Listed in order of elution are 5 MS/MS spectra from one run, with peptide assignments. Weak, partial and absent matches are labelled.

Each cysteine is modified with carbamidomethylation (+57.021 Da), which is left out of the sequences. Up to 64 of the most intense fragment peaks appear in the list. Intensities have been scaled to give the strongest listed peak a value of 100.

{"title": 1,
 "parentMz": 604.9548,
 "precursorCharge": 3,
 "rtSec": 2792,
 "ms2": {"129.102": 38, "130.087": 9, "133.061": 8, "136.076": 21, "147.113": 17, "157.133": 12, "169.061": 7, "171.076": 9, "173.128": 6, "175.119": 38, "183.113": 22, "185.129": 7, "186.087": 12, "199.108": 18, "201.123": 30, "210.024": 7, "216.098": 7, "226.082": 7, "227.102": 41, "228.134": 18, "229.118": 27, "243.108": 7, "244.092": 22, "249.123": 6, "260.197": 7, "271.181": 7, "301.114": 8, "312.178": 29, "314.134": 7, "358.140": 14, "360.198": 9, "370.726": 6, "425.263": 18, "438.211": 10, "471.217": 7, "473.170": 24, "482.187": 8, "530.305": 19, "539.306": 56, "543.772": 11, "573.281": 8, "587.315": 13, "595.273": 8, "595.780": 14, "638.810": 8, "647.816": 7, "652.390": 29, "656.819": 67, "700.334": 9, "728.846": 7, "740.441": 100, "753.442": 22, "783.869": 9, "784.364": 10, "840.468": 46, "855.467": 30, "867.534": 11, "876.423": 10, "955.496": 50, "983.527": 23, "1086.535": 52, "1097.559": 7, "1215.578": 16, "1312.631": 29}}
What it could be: {"LDQGSPEMN(deam)STINIHR": "99%"}
Fragment matches:
175.119  y1
186.087  int(QG)
199.108  int(PE-CO)
201.123  a2
216.098  int(DQ-CO)
227.102  int(PE)
228.134  int(IN)
229.118  b2
244.092  int(DQ)
301.114  int(DQG)
312.178  y2
314.134  int(SPE)
358.140  int(PEM)
425.263  y3
473.170  int(PEMN(deam))
539.306  y4
543.772  y9²⁺
647.816  y11-H2O²⁺
652.390  y5
656.819  y11²⁺
700.334  y12²⁺
728.846  y13²⁺
753.442  y6
783.869  y14-H2O²⁺
784.364  y14-NH3²⁺
840.468  y7
955.496  y8
1086.535  y9
1215.578  y10
1312.631  y11

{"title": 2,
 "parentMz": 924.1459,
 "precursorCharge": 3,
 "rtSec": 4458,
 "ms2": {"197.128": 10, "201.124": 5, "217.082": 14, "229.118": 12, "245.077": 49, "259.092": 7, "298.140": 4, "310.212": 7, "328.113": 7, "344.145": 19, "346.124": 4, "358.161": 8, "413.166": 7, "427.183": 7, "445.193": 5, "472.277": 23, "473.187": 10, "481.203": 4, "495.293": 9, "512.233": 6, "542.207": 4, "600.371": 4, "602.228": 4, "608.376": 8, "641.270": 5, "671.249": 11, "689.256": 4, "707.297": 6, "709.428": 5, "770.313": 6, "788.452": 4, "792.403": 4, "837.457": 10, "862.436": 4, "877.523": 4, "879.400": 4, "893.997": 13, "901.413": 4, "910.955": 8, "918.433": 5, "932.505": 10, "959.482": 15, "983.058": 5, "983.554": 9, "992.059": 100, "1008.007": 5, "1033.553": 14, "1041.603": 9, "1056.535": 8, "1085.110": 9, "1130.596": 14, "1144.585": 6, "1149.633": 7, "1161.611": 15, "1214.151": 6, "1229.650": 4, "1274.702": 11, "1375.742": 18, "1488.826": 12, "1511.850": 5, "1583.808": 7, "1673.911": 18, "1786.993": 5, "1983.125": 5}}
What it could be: {"DEVEESVPVIGQLTIQTGSSTKPVEK": "99%"}
Fragment matches:
197.128  int(VP)
201.124  int(EV-CO)
217.082  a2
229.118  int(EV)
245.077  b2
259.092  int(EE)
310.212  int(PVI)
328.113  int(EES-H2O)
344.145  b3
346.124  int(EES)
358.161  int(EVE)
445.193  a4
472.277  y4
473.187  b4
495.293  int(PVIGQ)
600.371  y5
602.228  b5
608.376  int(PVIGQL)
671.249  b6-H2O
689.256  b6
770.313  b7-H2O
788.452  y7
837.457  y16²⁺
893.997  y17²⁺
932.505  y9
983.058  y19-H2O²⁺
983.554  y19-NH3²⁺
992.059  y19²⁺
1033.553  y10
1041.603  y20²⁺
1085.110  y21²⁺
1144.585  y11-NH3
1149.633  y22²⁺
1161.611  y11
1214.151  y23²⁺
1274.702  y12
1375.742  y13
1488.826  y14
1673.911  y16
1786.993  y17
1983.125  y19

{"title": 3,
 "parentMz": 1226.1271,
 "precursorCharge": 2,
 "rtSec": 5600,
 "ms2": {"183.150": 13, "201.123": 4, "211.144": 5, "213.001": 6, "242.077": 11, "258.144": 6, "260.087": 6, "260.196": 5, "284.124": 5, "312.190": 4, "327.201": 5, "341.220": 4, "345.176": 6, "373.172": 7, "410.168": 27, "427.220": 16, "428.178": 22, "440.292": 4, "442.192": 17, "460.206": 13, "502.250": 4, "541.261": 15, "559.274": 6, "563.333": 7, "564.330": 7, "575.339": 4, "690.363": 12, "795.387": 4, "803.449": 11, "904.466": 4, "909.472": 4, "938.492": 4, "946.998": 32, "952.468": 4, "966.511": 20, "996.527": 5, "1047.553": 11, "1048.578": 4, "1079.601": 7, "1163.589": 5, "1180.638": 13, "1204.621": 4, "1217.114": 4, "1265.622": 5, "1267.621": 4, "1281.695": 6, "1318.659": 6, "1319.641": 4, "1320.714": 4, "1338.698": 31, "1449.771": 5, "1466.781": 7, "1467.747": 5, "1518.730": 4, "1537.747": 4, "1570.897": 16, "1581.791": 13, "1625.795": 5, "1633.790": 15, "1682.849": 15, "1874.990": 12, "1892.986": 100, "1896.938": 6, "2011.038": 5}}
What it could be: {"DSGLSVPLTDQGTTLYLN(deam)VTDLK": "99%"}
Fragment matches:
183.150  int(PL-CO)
201.123  int(LS)
211.144  int(PL)
242.077  b3-H2O
258.144  int(SGL)
260.087  b3
260.196  y2
312.190  int(PLT)
345.176  a4
373.172  b4
427.220  int(PLTD)
442.192  b5-H2O
460.206  b5
541.261  b6-H2O
559.274  b6
575.339  y5
690.363  y6
803.449  y7
938.492  y17-NH3²⁺
946.998  y17²⁺
966.511  y8
996.527  y18²⁺
1079.601  y9
1180.638  y10
1217.114  precursor-H2O²⁺
1281.695  y11
1320.714  y12-H2O
1338.698  y12
1466.781  y13
1467.747  b15-H2O
1581.791  y14
1682.849  y15
1874.990  y17-H2O
1892.986  y17

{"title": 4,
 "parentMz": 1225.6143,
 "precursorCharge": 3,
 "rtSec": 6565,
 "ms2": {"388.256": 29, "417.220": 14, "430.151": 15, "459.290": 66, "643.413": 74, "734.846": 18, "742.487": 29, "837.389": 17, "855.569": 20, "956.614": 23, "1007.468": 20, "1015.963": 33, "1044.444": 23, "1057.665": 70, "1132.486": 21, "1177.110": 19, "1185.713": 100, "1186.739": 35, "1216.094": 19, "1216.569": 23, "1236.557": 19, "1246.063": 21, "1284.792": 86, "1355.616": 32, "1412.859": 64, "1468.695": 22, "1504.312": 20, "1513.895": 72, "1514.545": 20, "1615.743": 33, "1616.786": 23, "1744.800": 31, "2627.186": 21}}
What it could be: {"GMKPHDIFEANDLFENGNMTQVQTTLVALAGLAK selected as M+1": "45%", "GMKPHDIFEANDLFEN(deam)GNMTQVQTTLVALAGLAK": "35%", "GMKPHDIFEANDLFENGN(deam)MTQVQTTLVALAGLAK": "5%"}
Fragment matches (first sequence):
388.256  y4
459.290  y5
643.413  y7
734.846  b13²⁺
742.487  y8
855.569  y9
956.614  y10
1057.665  y11
1185.713  y12
1236.557  b22-NH3²⁺
1284.792  y13
1355.616  b12
1412.859  y14
1468.695  b13
1513.895  y15
1615.743  b14
1744.800  b15

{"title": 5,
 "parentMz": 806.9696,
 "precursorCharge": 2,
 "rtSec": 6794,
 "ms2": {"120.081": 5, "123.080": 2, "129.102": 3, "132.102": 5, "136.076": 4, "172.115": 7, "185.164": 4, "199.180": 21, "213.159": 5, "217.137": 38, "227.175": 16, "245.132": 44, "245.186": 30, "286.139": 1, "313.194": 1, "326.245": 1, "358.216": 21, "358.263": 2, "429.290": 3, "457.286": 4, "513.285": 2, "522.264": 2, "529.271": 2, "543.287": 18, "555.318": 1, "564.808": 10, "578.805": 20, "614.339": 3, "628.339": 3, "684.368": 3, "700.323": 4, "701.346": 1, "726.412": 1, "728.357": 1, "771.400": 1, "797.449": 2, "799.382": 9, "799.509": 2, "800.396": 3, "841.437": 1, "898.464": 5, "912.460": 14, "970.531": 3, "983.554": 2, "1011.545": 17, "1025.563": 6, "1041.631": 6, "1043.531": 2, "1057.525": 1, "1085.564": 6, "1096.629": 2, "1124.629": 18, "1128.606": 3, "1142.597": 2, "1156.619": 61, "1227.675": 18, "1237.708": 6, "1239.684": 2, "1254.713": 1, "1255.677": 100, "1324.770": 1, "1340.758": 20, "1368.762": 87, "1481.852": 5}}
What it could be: {"MLLVDELRDAVLLL": "99%"}
Fragment matches:
132.102  y1
185.164  int(LV-CO)
213.159  int(LV)
217.137  a2
227.175  y2-H2O
245.132  b2
245.186  y2
286.139  int(DAV)
326.245  int(LLV)
358.216  b3
358.263  y3
429.290  a4
457.286  b4
543.287  b9²⁺
578.805  b10²⁺
628.339  b11²⁺
701.346  b6
799.509  y7
970.531  b8
1041.631  y9
1085.564  b9
1128.606  a10
1156.619  b10
1227.675  a11
1237.708  y11-H2O
1255.677  b11
1340.758  a12
1368.762  b12
1481.852  b13

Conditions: In terms of species, the sample is from Homo sapiens. Conditions of this sample: material: lung tissue; clinical group: lung adenocarcinoma tumor; method: nanoLC-MS/MS, Q Exactive Plus, data-dependent, label-free. Tandem mass spectra were obtained by HCD.